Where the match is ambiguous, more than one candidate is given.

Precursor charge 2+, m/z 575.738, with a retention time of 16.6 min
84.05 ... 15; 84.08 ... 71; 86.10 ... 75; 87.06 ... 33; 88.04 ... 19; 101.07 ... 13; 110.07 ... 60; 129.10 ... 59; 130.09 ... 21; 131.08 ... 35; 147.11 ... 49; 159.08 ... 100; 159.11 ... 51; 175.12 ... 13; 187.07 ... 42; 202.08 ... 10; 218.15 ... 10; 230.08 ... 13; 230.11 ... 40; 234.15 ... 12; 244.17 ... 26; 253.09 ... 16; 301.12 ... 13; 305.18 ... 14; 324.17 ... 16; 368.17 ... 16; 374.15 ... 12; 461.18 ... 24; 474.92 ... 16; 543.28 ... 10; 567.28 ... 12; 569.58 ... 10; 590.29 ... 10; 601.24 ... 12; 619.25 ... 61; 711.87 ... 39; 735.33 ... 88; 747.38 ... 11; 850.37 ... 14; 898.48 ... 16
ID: DANDPDSMASK
Confidence: 0.99
Modified residues: none
Monoisotopic mass: 1149.4608 Da
Share of listed intensity explained: 47%
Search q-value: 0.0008
Neutral mass: 1149.461 Da
Peak assignments: y1 147.11, y2 234.15, y3 305.18, y7 735.33, y7^2 368.17, y8 850.37, b2 187.07, b3 301.12, y1-18 129.10, y1-17 130.09, a1 88.04, a2 159.08, Imm-K-17 84.08, Imm-N 87.06

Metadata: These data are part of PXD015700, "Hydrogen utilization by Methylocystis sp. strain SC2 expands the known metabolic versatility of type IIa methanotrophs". In terms of species, the sample is from Methylocystis hydrogenophila. For digestion, trypsin was used. The instrument used was Q Exactive.